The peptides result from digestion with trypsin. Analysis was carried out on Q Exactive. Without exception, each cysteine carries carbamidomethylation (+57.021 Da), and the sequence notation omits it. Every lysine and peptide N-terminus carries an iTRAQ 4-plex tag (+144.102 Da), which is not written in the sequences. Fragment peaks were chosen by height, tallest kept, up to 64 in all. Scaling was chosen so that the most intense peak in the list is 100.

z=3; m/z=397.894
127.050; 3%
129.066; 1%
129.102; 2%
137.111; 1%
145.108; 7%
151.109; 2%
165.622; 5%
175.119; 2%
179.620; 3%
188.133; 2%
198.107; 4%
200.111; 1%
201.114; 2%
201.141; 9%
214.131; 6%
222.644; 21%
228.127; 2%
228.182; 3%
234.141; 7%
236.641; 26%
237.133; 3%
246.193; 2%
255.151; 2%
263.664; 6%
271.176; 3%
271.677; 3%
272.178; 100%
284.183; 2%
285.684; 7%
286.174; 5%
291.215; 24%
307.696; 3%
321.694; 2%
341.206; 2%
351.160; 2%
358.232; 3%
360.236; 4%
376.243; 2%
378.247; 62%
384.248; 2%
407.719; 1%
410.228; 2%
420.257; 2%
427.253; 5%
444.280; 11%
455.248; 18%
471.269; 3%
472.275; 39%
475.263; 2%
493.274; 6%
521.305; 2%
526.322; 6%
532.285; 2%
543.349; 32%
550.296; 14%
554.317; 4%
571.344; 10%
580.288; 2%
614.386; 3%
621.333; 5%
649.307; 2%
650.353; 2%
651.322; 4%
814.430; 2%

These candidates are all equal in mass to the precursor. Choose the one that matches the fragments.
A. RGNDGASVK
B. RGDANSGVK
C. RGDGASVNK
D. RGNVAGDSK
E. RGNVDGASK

It's D: RGNVAGDSK.

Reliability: 99%
Peak annotations:
378.247: y2
472.275: b3
543.349: a4
236.641: b3^2
291.215: y1
455.248: b3-17
550.296: y4
444.280: a3
571.344: b4
145.108: tag ion
493.274: y3
286.174: b4^2
621.333: y5
554.317: b4-17
360.236: y2-18
179.620: b2^2
358.232: b2
321.694: b5^2
532.285: y4-18
151.109: b1^2
341.206: b2-17
228.127: b3-17^2
814.430: b7
475.263: y3-18
407.719: b7^2
129.066: int AG